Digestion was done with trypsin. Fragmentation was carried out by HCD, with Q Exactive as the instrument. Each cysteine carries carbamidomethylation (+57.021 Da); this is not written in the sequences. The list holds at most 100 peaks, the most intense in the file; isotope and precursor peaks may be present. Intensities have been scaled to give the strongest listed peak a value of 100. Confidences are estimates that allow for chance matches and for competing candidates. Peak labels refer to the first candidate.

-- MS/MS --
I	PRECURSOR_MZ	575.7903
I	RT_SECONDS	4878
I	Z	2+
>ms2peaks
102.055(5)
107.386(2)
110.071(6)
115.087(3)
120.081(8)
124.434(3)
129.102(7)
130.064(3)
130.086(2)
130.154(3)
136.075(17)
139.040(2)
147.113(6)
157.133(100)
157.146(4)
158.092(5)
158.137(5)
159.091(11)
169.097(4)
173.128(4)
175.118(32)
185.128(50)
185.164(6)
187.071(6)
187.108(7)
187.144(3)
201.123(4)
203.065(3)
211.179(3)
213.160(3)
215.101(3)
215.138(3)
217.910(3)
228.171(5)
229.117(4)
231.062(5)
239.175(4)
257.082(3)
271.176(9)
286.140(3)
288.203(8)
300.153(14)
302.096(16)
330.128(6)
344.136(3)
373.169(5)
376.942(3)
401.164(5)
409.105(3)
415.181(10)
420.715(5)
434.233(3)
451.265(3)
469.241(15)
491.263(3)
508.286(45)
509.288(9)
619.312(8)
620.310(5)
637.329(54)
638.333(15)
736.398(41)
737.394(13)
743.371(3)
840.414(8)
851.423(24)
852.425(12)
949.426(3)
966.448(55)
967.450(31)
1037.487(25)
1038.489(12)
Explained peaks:
| m/z | ion |
|---|---|
| 157.133 | a2 |
| 966.448 | y8 |
| 637.329 | y5 |
| 185.128 | b2 |
| 508.286 | y4 |
| 736.398 | y6 |
| 175.118 | y1 |
| 967.450 | y8+i |
| 1037.487 | y9 |
| 851.423 | y7 |
| 136.075 | imm Y |
| 302.096 | int. ADD |
| 638.333 | y5+i |
| 300.153 | b3 |
| 852.425 | y7+i |
| 1038.489 | y9+i |
| 415.181 | b4 |
| 509.288 | y4+i |
| 271.176 | y2-17 |
| 619.312 | y5-18 |
| 288.203 | y2 |
| 187.108 | int. DV-28 |
| 187.071 | int. AD |
| 330.128 | int. DDV |
| 620.310 | y5-18+i |
| 158.137 | a2+i |
| 158.092 | y1-17 |
| 401.164 | int. ADDV |
| 231.062 | int. DD |
| 102.055 | imm E |
| 229.117 | int. VE |
| 201.123 | int. VE-28 |
| 949.426 | y8-17 |
| 215.101 | int. DV |
| 286.140 | int. VEG |
| 491.263 | y4-17 |
| 451.265 | y3 |
| 203.065 | int. DD-28 |
Interpretation: LADDVEGYLR
Probability: 99%
PTMs: none
Chemical formula: C50H79N13O18
Error: -0.5 ppm
Stretches of unproven order: none